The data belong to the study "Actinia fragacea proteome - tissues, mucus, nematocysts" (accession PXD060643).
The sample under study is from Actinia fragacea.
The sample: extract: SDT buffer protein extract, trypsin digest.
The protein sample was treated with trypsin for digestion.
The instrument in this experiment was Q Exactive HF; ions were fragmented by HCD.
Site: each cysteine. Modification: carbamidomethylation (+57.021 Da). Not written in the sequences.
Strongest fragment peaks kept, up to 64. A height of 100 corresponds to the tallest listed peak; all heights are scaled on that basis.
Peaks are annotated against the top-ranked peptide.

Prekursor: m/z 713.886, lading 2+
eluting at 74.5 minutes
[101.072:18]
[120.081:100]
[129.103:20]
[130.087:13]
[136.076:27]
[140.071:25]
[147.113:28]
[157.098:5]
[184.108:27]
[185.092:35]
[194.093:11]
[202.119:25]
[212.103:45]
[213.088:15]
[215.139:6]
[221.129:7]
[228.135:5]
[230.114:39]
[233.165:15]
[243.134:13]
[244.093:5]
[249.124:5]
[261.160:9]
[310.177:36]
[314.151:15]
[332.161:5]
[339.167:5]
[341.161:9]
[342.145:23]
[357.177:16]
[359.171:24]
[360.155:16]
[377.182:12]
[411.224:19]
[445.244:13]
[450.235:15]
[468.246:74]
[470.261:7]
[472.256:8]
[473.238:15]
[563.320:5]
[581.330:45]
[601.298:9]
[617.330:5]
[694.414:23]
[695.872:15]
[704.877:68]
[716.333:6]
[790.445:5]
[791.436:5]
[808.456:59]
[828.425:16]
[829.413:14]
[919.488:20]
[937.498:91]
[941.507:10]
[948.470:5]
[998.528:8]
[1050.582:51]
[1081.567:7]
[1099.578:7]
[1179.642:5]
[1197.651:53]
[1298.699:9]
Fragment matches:
147.113  y1 +K
310.177  y2 +Y
411.224  y3 +T
468.246  y4 +G
581.330  y5 +L
694.414  y6 +L
808.456  y7 +N
937.498  y8 +E
1050.582  y9 +L
1197.651  y10 +F
1298.699  y11 +T
230.114  b2 +QT
377.182  b3 +F
129.103  y1-H2O
130.087  y1-NH3
450.235  y4-H2O
563.320  y5-H2O
790.445  y7-H2O
791.436  y7-NH3
919.488  y8-H2O
1179.642  y10-H2O
212.103  b2-H2O
213.088  b2-NH3
359.171  b3-H2O
360.155  b3-NH3
472.256  b4-H2O
473.238  b4-NH3
601.298  b5-H2O
828.425  b7-H2O
829.413  b7-NH3
941.507  b8-H2O
998.528  b9-H2O
1099.578  b10-H2O
101.072  a1
202.119  a2
704.877  parent-H2O(2+)
215.139  LE-CO internal
221.129  TF-CO internal
228.135  NL internal
233.165  FL-CO internal
243.134  LE internal
244.093  EN internal
249.124  TF internal
261.160  FL internal
339.167  LEN-H2O internal
357.177  LEN internal
470.261  LENL internal
120.081  immonium F
136.076  immonium Y
Interpretation: QTFLENLLGTYK (99%)
Mods: none | Elemental formula: C66H103N15O20 | Monoisotopic mass: 1425.7504 Da | Intensity explained: 85% | Cleavages seen: 11 of 11 | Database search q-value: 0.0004 | Neutral mass: 1425.757 Da | Order not shown by the fragments: none